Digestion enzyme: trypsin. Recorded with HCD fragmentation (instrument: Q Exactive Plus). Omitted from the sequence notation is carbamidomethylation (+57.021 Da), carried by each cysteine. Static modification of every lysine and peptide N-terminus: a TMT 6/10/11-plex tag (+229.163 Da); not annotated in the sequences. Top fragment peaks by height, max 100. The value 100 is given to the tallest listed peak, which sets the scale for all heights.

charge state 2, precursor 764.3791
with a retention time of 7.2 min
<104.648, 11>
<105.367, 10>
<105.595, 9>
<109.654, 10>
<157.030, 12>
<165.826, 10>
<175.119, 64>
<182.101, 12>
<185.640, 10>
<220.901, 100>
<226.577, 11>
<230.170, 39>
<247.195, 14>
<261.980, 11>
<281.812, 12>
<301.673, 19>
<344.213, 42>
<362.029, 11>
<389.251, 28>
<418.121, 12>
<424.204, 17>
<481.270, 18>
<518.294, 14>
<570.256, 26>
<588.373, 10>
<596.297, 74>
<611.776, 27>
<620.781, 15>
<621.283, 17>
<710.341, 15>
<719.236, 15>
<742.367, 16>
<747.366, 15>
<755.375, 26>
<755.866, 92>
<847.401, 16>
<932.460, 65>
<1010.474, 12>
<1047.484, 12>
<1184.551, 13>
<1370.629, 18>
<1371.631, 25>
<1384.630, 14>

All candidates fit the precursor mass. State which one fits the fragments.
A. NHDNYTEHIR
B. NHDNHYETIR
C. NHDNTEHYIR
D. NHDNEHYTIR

(B)
b and y ions matched to peaks: 9 for A, 14 for B, 9 for C and 11 for D.

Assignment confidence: very high, 99%
Fragment assignments:
- 175.119: y1 +R
- 389.251: y3 +TI
- 518.294: y4 +E
- 932.460: y7 +NHY
- 1047.484: y8 +D
- 1184.551: y9 +H
- 344.213: b1 +N
- 481.270: b2 +H
- 596.297: b3 +D
- 710.341: b4 +N
- 847.401: b5 +H
- 424.204: b5++
- 570.256: b7++ +YE
- 620.781: b8++ +T
- 611.776: b8-H2O++
- 755.375: precursor-H2O++
- 755.866: precursor-NH3++
- 230.170: intact tag
- 621.283: b8++ isotope